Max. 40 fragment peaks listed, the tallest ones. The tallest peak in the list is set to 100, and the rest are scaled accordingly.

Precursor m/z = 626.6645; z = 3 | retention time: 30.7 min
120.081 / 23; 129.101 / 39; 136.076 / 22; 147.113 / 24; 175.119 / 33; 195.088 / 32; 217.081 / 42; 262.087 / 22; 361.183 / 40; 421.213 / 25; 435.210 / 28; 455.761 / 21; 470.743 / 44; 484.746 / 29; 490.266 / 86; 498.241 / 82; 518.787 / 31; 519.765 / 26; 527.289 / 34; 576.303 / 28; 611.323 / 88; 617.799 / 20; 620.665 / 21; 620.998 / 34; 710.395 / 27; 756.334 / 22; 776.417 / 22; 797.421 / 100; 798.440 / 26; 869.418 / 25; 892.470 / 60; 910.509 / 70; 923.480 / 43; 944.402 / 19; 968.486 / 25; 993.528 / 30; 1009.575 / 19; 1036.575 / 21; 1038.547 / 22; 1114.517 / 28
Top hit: GSSSHGDKLVLSVLHGER, probability 99%
Mods: none; Explained intensity: 49%; Bond coverage: 9 of 17; From protein: Phosphoinositide 3-kinase adapter subunit (aap-1, G5EDP9); Location: 373-390; Protein's organism: Caenorhabditis elegans; Measured neutral mass: 1876.972 Da; Order taken from the database: G1-K8, G16-E17
Ions assigned: [(175.12, "y1"), (195.09, "int(HG)"), (361.18, "y3"), (435.21, "b9 2+"), (455.76, "y8 2+"), (484.75, "b10 2+"), (498.24, "y4"), (611.32, "y5"), (620.67, "p-H2O 3+"), (621.00, "p-NH3 3+"), (710.40, "y6"), (756.33, "b8"), (797.42, "y7"), (869.42, "b9"), (910.51, "y8"), (968.49, "b10"), (1009.58, "y9")]

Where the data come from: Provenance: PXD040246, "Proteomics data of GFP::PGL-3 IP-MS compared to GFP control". Source species: Caenorhabditis elegans. Experimental condition: material: embryos; treatment: heat stress (26 °C); extract: GFP-Trap immunoprecipitation. The proteins had been digested by trypsin. MS/MS on Orbitrap Exploris 480, fragmentation by HCD.